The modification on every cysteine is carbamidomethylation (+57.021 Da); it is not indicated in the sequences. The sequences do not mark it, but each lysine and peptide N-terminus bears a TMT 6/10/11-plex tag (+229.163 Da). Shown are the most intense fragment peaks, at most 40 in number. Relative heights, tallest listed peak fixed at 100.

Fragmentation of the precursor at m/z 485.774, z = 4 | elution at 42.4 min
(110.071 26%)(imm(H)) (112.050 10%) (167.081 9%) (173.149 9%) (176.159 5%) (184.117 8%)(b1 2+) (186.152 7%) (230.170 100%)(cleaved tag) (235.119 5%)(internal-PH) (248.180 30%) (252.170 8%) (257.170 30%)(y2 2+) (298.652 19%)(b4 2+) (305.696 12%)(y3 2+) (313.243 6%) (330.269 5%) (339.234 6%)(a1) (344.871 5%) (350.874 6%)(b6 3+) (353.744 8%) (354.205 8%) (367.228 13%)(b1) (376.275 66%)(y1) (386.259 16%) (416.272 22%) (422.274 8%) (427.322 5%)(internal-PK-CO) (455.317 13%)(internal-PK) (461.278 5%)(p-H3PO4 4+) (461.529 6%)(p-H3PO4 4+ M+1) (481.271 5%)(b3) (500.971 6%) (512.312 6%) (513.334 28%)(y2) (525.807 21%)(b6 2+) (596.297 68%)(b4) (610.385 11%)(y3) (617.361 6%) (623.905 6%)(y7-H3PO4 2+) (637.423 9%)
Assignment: HGGDPKLS(+79.97)PHK
Reliability: almost certain, 99%
Modifications: phosphorylation on S8 | Molecular formula: C75[13C]12H142N20[15N]3O24P | Explained intensity: 72% | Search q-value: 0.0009 | Protein: Immortalization up-regulated protein (IMUP, Q9GZP8) | Location: 22-32 | Cleavage: one end was not made by the enzyme

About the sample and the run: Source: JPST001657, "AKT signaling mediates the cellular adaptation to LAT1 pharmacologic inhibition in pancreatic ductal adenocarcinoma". The origin of the sample is Homo sapiens. Cleaved with trypsin. Measurements were performed with Q Exactive as the instrument.